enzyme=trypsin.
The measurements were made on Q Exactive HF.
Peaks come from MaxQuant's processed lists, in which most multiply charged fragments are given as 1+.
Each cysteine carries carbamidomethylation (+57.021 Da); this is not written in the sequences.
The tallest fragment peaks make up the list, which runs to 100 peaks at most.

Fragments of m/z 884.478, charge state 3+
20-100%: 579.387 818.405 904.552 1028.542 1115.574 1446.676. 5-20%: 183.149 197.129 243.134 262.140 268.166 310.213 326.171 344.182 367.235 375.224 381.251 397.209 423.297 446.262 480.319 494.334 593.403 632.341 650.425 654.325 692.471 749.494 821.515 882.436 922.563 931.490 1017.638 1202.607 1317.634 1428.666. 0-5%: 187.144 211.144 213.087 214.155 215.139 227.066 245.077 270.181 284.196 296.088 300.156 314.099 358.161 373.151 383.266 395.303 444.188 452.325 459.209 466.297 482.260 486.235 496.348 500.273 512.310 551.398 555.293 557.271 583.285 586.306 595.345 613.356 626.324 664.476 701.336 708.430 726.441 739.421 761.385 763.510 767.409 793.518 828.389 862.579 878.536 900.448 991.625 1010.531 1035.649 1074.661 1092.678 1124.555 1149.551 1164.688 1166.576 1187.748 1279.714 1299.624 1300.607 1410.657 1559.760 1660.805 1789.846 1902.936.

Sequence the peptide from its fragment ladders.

The precursor at m/z 884.478, charge 3+, has a neutral mass of 2650.412 Da.

y ions in order from the C-terminus, measured from water plus a proton (19.018):
y2 262.140: +243.122 = possibly D + K, or R + S
y3 375.224: +113.084 = L/I
y4 446.262: +71.038 = A
y5 632.341: +186.079 = W
y6 761.385: +129.044 = E
y7 818.405: +57.020 = G
y8 931.490: +113.085 = L/I
y9 1028.542: +97.052 = P
y10 1115.574: +87.032 = S
y11 1202.607: +87.033 = S
y12 1317.634: +115.027 = D
y13 1446.676: +129.042 = E
y14 1559.760: +113.084 = L/I
y15 1660.805: +101.045 = T
y16 1789.846: +129.041 = E
y17 1902.936: +113.090 = L/I
Taking the last y ion from MH+ leaves 748.48 = a gap of unknown composition

b ladder (N-terminus first), start = proton (1.007):
b? 268.166: +267.159 = a gap of unknown composition
b? 367.235: +99.069 = V
b? 480.319: +113.084 = L/I
b? 593.403: +113.084 = L/I
b? 650.425: +57.022 = G
b? 749.494: +99.069 = V
b? 862.579: +113.085 = L/I
b? 991.625: +129.046 = E

Putting the steps together: [267.159]VLLGVLETLEDSSPLGEWAL[243.122]. This is not a full sequence. Mass does not tell L from I, so L stands for either.

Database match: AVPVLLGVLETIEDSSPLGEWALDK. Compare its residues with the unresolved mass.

AVP accounts for the 267.159 gap (calc. 267.158).
DK accounts for the 243.122 gap (calc. 243.122).
The whole peptide comes to 2650.411 Da, against 2650.412 measured.

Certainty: firm
Peak identities: 1028.542: y9 | 818.405: y7 | 579.387: PVLLGV internal | 1115.574: y10 | 1446.676: y13 | 310.213: PVL internal | 1317.634: y12 | 632.341: y5 | 480.319: b5 | 1202.607: y11 | 197.129: VP internal | 446.262: y4 | 931.490: y8 | 262.140: y2 | 423.297: PVLL internal | 650.425: b7 | 749.494: b8 | 326.171: LET-H2O internal | 654.325: PLGEWA internal | 375.224: y3 | 593.403: b6 | 397.209: PLGE internal | 183.149: PL-CO internal | 1428.666: y13-H2O | 243.134: LE internal | 268.166: b3 | 344.182: LET internal | 367.235: b4 | 761.385: y6 | 215.139: TI internal | 187.144: TI-CO internal | 1559.760: y14 | 1660.805: y15 | 583.285: PLGEW internal | 383.266: VLLG internal | 444.188: GEWA internal | 211.144: PL internal | 270.181: LGV internal | 862.579: b9 | 1010.531: y9-H2O | 452.325: a5 | 358.161: IED internal | 991.625: b10 | 373.151: GEW internal | 1074.661: b11-H2O | 459.209: TIED internal | 227.066: ED-H2O internal | 486.235: LGEW internal | 1902.936: y17 | 1789.846: y16 | 284.196: LLG internal | 245.077: ED internal | 1187.748: b12-H2O | 300.156: LGE internal | 1300.607: y12-NH3 | 1299.624: y12-H2O